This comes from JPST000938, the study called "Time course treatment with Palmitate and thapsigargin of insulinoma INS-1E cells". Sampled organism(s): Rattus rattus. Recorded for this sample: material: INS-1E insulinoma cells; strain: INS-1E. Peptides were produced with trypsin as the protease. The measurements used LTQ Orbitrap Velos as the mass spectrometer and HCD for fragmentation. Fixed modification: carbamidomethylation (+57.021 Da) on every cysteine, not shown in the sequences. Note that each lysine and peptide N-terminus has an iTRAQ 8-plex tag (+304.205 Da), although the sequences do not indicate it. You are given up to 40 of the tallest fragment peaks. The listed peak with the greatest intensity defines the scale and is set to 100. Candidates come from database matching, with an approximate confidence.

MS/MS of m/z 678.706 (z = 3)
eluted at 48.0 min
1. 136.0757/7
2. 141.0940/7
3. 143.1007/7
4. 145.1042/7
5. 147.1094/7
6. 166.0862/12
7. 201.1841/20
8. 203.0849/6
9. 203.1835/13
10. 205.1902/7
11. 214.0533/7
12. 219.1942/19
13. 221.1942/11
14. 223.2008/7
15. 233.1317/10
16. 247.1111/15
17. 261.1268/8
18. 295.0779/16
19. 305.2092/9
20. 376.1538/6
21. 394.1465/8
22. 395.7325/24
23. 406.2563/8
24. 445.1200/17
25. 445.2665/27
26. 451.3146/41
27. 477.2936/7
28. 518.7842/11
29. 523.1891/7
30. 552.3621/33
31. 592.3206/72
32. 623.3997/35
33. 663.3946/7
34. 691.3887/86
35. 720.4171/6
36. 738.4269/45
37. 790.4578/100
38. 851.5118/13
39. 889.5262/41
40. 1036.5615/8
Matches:
#1 TADVVVM[Oxidation]M[Oxidation]LDATK (99%)
Backbone bonds with an ion: 12 of 12
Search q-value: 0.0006
Protein match: Developmentally-regulated GTP-binding protein 2 (Drg2, A6HF46)
Protein positions: 139-151
Precursor neutral mass: 2033.096 Da
Order not fixed by the main ion series: none
Ions assigned:
233.1317  int M[Oxidation]L-CO
247.1111  int VM[Oxidation]
261.1268  int M[Oxidation]L
295.0779  int M[Oxidation]M[Oxidation]
305.2092  cleaved tag
376.1538  int M[Oxidation]LD
394.1465  int VM[Oxidation]M[Oxidation]
406.2563  b1
451.3146  y1
477.2936  b2
523.1891  int M[Oxidation]M[Oxidation]LD
552.3621  y2
592.3206  b3
623.3997  y3
663.3946  a4
691.3887  b4
720.4171  y4-H2O
738.4269  y4
790.4578  b5
851.5118  y5
889.5262  b6
1036.5615  b7